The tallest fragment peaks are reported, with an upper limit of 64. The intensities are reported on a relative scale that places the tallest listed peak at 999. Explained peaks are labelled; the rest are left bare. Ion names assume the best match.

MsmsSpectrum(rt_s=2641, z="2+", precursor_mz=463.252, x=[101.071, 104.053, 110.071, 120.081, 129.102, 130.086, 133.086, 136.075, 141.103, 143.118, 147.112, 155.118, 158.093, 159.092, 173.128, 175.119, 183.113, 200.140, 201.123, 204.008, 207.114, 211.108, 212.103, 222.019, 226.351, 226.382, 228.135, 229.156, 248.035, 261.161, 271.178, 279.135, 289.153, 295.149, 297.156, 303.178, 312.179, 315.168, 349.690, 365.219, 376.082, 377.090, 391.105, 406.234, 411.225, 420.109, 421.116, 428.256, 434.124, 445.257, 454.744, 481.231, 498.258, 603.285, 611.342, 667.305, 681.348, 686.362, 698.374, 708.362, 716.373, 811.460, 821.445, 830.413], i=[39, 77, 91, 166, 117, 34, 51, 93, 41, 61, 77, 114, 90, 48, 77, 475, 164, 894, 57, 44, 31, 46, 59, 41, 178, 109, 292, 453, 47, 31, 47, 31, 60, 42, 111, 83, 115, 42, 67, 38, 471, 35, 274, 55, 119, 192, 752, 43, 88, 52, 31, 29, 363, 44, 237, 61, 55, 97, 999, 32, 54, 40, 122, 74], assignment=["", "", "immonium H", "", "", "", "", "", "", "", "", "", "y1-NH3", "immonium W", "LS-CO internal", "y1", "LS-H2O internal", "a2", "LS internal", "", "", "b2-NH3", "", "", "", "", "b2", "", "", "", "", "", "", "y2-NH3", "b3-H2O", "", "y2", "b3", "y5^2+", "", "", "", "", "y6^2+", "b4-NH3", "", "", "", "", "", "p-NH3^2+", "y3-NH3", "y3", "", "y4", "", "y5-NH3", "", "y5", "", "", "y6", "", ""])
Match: NLSIWHR
P(correct): 99%
Mods: none
Molecular formula: C42H64N14O10
Theoretical neutral mass: 924.4930 Da
Explained intensity: 50%
Bond coverage: 6 of 6
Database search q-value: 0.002
Source protein: Synaptotagmin-like protein 2 (SYTL2, Q9HCH5)
Protein's organism: Homo sapiens
Neutral mass: 924.489 Da

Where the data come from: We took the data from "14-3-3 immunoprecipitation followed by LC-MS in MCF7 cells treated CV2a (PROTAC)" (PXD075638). This one is from Homo sapiens. Conditions of this sample: strain: MCF7; material: cells; extract: pan-14-3-3 immunoprecipitation. The proteins were cleaved with trypsin. Instrument and fragmentation method: Orbitrap Exploris 480, HCD.